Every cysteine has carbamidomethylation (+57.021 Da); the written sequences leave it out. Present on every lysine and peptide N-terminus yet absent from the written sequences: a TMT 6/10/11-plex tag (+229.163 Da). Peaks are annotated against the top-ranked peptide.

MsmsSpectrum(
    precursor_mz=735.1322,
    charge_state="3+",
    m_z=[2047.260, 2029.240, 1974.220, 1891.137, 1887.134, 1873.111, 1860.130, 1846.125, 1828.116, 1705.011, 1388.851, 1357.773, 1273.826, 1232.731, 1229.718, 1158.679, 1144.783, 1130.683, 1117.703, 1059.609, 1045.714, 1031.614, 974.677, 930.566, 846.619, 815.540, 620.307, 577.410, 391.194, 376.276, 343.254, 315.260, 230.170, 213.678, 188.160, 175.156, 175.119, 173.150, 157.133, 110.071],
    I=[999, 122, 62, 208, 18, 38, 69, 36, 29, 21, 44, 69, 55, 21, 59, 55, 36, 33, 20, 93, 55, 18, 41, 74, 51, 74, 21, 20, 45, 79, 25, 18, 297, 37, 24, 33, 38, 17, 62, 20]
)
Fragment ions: 376.28 (y1 +K), 846.62 (y3 +LK), 974.68 (y4 +Q), 1045.71 (y5 +A), 1144.78 (y6 +V), 1273.83 (y7 +E), 1388.85 (y8 +D), 343.25 (b1 +L), 815.54 (b3 +KD), 930.57 (b4 +D), 1059.61 (b5 +E), 1158.68 (b6 +V), 1229.72 (b7 +A), 1357.77 (b8 +Q), 1828.12 (b10 +LK), 315.26 (a1), 1031.61 (a5), 1130.68 (a6), 230.17 (intact tag)
Assignment: LKDDEVAQLKK - 99%
Modifications: only the fixed ones; Elemental formula: C88[13C]16H179N19[15N]4O27; Calculated monoisotopic mass: 2202.3759 Da; Error: -0.5 ppm; Backbone bonds with an ion: 8 of 10; Protein: L-lactate dehydrogenase B chain (LDHB, P07195); Species: Homo sapiens; Observed mass: 2202.375 Da; Order taken from the database: K2-D3, L9-K10

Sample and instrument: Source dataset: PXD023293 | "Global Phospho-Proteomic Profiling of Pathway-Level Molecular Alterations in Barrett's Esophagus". Sampled organism(s): Homo sapiens. Sample details: material: esophageal biopsy; multiplexed: Barrett's esophagus, paired adjacent normal and non-Barrett's control biopsies. The sample was digested using trypsin. The spectra were recorded on Q Exactive HF-X. Fragment m/z values are singly charged equivalents where a charge could be assigned, and as recorded otherwise.